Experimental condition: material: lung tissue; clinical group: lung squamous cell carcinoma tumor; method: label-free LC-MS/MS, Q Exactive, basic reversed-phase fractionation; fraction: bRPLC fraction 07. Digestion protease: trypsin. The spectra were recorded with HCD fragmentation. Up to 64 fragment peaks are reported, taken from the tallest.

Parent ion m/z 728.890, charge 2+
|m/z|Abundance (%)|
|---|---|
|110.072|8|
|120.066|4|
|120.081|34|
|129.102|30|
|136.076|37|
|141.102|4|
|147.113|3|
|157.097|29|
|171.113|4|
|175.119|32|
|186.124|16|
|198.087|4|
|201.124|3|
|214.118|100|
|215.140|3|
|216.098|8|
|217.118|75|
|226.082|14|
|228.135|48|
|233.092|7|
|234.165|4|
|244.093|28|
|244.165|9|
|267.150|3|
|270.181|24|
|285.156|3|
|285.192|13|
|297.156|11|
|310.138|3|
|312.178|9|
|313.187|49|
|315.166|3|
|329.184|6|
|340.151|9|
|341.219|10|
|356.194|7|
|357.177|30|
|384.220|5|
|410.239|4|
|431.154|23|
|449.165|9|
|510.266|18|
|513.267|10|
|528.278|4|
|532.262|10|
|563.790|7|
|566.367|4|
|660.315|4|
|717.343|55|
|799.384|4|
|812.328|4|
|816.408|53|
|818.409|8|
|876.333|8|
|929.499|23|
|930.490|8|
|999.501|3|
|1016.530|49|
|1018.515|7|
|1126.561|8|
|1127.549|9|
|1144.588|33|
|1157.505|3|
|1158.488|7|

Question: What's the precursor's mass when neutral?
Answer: 1455.765 Da. Working: subtract the proton mass 1.00728 from the m/z, then multiply by 2.

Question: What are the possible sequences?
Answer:
- (carb)-GIVQSIVGQGYHR 0.99

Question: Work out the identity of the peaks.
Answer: 175.119 = y1; 312.178 = y2; 532.262 = y4; 660.315 = y5; 717.343 = y6; 816.408 = y7; 929.499 = y8; 1016.530 = y9; 1144.588 = y10; 214.118 = b2; 313.187 = b3; 528.278 = b5; 799.384 = y7-NH3; 999.501 = y9-NH3; 1127.549 = y10-NH3; 563.790 = y10-H2O++; 510.266 = b5-H2O; 186.124 = a2; 285.192 = a3; 129.102 = int. VG-CO; 157.097 = int. VG; 198.087 = int. QS-H2O; 201.124 = int. SI; 216.098 = int. QS; 228.135 = int. VQ; 270.181 = int. IVG; 285.156 = int. VGQ; 297.156 = int. VQS-H2O; 315.166 = int. VQS; 329.184 = int. QSI; 341.219 = int. IVQ; 110.072 = imm. H; 136.076 = imm. Y

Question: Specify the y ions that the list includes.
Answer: y1, y2, y4, y5, y6, y7, y8, y9 and y10.

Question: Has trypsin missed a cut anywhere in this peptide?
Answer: Missed sites: 0.